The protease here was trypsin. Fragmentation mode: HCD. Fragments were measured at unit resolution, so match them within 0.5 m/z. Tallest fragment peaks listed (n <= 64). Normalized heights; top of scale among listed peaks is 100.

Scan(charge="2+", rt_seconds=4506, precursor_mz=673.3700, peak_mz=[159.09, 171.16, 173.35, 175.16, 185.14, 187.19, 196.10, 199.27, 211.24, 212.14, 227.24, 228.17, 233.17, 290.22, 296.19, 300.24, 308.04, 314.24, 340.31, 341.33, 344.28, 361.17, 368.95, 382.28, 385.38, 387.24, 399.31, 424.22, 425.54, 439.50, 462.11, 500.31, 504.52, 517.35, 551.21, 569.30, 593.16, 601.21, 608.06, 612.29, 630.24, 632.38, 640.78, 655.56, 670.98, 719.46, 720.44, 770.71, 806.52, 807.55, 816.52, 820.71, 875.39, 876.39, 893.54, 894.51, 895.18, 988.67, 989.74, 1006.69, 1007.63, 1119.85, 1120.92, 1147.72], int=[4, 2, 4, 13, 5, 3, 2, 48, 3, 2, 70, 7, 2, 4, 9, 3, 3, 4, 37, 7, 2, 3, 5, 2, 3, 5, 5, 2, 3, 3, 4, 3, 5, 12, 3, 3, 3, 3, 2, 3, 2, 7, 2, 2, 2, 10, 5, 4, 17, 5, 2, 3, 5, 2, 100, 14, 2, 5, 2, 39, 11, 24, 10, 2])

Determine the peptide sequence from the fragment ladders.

With a charge of 2+, the precursor at m/z 673.3700 amounts to 1344.725 Da as a neutral molecule.

From the C-terminus, the y series, with water plus one proton (19.018) as its origin:
y1 175.16: +156.14 = R
y2 290.22: +115.06 = D
y4 517.35: +227.13 = maybe A + R, or K/Q + V, or L/I + N; order not shown
y5 632.38: +115.03 = D
y6 719.46: +87.08 = S
y7 806.52: +87.06 = S
y8 893.54: +87.02 = S
y9 1006.69: +113.15 = L/I
y10 1119.85: +113.16 = L/I
From the end of the y ladder to the whole peptide (MH+): 225.88 = maybe E + P, or L/I + L/I; order not shown

From a start of one proton (1.007), the b ions read from the N-terminal end:
b2 227.24: +226.23 = maybe E + P, or L/I + L/I; order not shown
b3 340.31: +113.07 = L/I

What the steps support is <gap 226.23>LLSSSD<gap 227.13>DR; they leave the rest open. L = Leu or Ile.

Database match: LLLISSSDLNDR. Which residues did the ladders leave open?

The gap of 226.23 is LL, calculated 226.168.
The gap of 227.13 is LN, calculated 227.127.
The peptide's calculated mass is 1344.725 Da.

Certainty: 99%
Ion assignments: y_1 175.16, y_2 290.22, y_4 517.35, y_5 632.38, y_6 719.46, y_7 806.52, y_8 893.54, y_9 1006.69, y_10 1119.85, b_2 227.24, b_3 340.31, y_3-NH3 387.24, y_4-NH3 500.31, y_8-H2O 875.39, y_9-H2O 988.67, a_2 199.27, a_4 425.54, y_6 M+1 720.44, y_7 M+1 807.55, y_8 M+1 894.51, y_9-H2O M+1 989.74, y_9 M+1 1007.63, y_10 M+1 1120.92